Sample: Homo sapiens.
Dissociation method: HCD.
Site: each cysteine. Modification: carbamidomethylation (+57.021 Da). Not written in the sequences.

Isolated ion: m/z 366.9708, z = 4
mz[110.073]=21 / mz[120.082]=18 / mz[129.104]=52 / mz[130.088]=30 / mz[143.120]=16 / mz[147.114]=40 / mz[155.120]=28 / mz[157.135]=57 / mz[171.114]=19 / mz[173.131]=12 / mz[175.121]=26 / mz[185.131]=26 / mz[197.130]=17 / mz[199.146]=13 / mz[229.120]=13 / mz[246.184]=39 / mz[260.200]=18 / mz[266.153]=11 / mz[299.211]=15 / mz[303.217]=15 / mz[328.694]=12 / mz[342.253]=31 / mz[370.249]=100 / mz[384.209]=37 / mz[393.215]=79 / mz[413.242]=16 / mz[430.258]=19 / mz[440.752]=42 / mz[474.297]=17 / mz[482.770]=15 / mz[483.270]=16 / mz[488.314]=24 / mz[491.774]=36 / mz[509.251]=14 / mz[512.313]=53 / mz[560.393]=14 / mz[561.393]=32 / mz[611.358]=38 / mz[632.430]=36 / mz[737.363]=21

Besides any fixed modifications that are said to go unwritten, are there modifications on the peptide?
Negative.

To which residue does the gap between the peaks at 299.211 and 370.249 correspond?
The distance between the peaks is 71.038, which fits the residue mass of alanine (A), 71.037.

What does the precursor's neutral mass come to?
From (m/z − 1.00728) × 4 we get 1463.854 Da.

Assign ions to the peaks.
* 147.114 = y1+ +K
* 246.184 = y2+ +V
* 474.297 = y4+ +VE
* 611.358 = y5+ +H
* 491.774 = y9++
* 413.242 = y12+++ +AAL
* 299.211 = b3+ +KVA
* 370.249 = b4+ +A
* 129.104 = y1-H2O+
* 130.088 = y1-NH3+
* 482.770 = y9-H2O++
* 342.253 = a4+
* 110.073 = immonium H
* 483.270 = y9-H2O++ isotope

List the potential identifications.
KVAALGSNLHVEVK
Conf.: secure, 99%